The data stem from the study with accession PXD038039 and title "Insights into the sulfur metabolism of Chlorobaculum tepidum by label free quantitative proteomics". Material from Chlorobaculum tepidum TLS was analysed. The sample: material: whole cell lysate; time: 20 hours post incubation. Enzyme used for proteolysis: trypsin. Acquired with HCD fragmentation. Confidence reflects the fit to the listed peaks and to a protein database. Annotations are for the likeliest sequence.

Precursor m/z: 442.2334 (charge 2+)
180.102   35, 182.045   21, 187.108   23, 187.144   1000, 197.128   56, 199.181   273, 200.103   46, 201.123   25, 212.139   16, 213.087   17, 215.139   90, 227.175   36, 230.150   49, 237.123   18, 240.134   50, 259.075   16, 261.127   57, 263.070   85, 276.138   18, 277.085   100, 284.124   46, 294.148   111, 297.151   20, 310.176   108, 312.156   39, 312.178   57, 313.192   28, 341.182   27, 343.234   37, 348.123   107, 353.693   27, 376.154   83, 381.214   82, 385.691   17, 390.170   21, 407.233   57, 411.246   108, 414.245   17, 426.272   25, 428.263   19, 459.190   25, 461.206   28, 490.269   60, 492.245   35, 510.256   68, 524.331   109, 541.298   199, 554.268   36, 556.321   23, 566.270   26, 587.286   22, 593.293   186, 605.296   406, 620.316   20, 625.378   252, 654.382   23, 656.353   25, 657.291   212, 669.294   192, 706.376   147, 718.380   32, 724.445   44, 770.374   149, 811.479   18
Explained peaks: 199.181 = a2 | 227.175 = b2 | 310.176 = y2 | 353.693 = y6-CH4SO++ | 381.214 = y3 | 385.691 = y6++ | 492.245 = y4-H2O | 510.256 = y4 | 593.293 = y5-CH4SO | 657.291 = y5 | 706.376 = y6-CH4SO | 770.374 = y6
Ranking: {"LLM(ox)EAYK": 0.99}
Mods: oxidation on M3 | Bond coverage: 5 of 6 | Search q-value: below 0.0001 | From protein: S-adenosylmethionine:tRNA ribosyltransferase-isomerase (queA-2, Q8KCU4) | Protein positions: 321-327 | Taxon: Chlorobaculum tepidum | Residues whose order the peaks leave open: Y6-K7